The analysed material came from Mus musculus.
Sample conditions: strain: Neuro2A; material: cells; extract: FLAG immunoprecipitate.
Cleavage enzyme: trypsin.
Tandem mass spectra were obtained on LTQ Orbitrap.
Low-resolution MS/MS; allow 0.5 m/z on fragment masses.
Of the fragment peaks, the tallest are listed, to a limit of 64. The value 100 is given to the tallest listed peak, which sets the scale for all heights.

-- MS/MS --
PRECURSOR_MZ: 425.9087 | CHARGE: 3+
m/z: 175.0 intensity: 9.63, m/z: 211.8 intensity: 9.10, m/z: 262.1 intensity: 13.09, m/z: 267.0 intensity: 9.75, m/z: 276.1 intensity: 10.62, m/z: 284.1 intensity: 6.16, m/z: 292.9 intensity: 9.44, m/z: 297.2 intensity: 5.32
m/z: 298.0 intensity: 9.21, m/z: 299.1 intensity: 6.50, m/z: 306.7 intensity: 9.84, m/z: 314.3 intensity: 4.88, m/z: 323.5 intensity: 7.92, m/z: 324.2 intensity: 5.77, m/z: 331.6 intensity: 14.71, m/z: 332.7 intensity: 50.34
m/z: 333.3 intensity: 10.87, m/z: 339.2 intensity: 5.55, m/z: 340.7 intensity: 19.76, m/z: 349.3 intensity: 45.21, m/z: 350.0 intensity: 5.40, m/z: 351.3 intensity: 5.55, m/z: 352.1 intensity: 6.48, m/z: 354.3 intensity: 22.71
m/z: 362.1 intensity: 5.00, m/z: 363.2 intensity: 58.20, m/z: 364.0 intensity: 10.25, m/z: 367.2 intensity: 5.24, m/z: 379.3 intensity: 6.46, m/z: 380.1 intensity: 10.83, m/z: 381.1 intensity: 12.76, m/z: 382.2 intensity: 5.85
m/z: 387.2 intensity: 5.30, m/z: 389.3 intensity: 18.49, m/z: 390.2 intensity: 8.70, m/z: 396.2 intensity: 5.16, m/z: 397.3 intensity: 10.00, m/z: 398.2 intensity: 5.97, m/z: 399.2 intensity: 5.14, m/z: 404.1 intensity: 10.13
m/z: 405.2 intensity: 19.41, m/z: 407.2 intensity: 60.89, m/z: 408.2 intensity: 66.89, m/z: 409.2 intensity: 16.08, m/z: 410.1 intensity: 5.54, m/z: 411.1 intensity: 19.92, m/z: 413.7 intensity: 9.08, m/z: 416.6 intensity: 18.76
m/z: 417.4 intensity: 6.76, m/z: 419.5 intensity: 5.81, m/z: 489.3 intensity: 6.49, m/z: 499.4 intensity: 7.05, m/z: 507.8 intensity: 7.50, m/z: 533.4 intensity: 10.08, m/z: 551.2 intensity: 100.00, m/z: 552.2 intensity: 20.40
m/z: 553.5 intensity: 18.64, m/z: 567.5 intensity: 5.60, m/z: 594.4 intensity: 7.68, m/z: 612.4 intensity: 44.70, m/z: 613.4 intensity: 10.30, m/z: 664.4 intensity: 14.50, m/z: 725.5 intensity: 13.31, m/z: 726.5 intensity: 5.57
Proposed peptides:
  (cam)-LKVTLLEC(cam)SR (fair, 75%)
  LK(cam)VTLLEC(cam)SR (speculative, 5%)
Neutral mass: 1274.704 Da
Assigned peaks, taking the likeliest candidate: 175.0 is y1 | 262.1 is y2 | 211.8 is y3++ | 551.2 is y4 | 664.4 is y5 | 332.7 is y5++ | 389.3 is y6++ | 489.3 is y8++ | 553.5 is y9++ | 499.4 is b4 | 612.4 is b5 | 306.7 is b5++ | 725.5 is b6 | 363.2 is b6++ | 507.8 is b8++ | 405.2 is y3-NH3 | 594.4 is b5-H2O | 354.3 is b6-H2O++ | 552.2 is y4 M+1 | 613.4 is b5 M+1 | 726.5 is b6 M+1